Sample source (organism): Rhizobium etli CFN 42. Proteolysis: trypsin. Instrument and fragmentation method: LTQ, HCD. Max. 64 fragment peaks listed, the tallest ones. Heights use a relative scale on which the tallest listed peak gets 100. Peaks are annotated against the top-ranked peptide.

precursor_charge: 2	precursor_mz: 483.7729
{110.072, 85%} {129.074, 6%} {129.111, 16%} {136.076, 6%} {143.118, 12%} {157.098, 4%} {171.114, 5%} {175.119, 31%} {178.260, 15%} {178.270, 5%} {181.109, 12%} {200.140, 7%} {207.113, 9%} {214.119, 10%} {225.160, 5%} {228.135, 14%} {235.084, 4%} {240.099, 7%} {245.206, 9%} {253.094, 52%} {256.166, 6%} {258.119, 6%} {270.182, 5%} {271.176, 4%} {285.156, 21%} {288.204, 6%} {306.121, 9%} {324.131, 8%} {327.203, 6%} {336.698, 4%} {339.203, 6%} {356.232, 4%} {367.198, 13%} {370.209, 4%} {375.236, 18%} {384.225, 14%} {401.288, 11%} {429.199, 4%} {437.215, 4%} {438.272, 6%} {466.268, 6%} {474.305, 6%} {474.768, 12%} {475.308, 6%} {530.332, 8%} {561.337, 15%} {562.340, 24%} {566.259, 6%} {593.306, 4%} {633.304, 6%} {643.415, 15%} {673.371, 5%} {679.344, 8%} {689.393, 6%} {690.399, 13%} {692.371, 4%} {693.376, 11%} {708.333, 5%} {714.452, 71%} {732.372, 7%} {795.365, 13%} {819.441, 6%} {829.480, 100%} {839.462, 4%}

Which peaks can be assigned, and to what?
y(1) at 175.119, y(2) at 288.204, y(3) at 401.288, y(4) at 530.332, y(5) at 643.415, y(6) at 714.452, y(7) at 829.480, b(2) at 253.094, b(3) at 324.131, b(4) at 437.215, b(5) at 566.259, b(6) at 679.344, y(2)-NH3 at 271.176, b(2)-H2O at 235.084, b(3)-H2O at 306.121, precursor-H2O^2 at 474.768, internal DALE at 429.199, imm(H) at 110.072

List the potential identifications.
HDALEIIR [almost certain, 99%]

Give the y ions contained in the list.
y1, y2, y3, y4, y5, y6 and y7.

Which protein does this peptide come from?
Hydroxypyruvate reductase protein (ttuD, Q2K997), residues 207 to 214.

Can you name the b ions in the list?
b2, b3, b4, b5 and b6.